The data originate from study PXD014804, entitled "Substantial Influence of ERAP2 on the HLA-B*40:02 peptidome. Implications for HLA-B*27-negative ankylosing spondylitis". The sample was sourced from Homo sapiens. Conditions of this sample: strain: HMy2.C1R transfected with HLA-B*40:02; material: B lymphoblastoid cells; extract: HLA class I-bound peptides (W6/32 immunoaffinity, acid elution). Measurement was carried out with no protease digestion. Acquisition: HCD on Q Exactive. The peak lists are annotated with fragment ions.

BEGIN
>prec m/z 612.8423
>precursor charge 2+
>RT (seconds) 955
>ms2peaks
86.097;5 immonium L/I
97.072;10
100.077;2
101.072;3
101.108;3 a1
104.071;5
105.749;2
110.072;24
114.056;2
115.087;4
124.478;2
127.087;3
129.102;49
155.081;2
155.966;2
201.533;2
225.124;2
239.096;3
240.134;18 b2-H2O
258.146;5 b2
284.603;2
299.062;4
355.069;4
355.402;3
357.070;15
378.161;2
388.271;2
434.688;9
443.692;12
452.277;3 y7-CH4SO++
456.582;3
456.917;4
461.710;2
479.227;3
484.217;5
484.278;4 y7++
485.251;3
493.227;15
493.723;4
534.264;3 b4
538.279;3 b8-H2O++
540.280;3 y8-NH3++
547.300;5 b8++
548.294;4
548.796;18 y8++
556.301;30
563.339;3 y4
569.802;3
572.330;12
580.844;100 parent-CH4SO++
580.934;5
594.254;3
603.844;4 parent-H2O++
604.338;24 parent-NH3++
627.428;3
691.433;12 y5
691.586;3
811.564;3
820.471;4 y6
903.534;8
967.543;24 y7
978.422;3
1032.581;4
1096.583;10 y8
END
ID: KEFEKRKM(ox)L (confident, 99%)
Modified residues: oxidation on M8 | Formula: C54H93N15O15S | Calculated mass: 1223.6696 Da | Error: +0.3 ppm | Explained intensity: 46% | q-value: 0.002 | Protein's organism: Homo sapiens | Residues the ladder does not order: R6-M8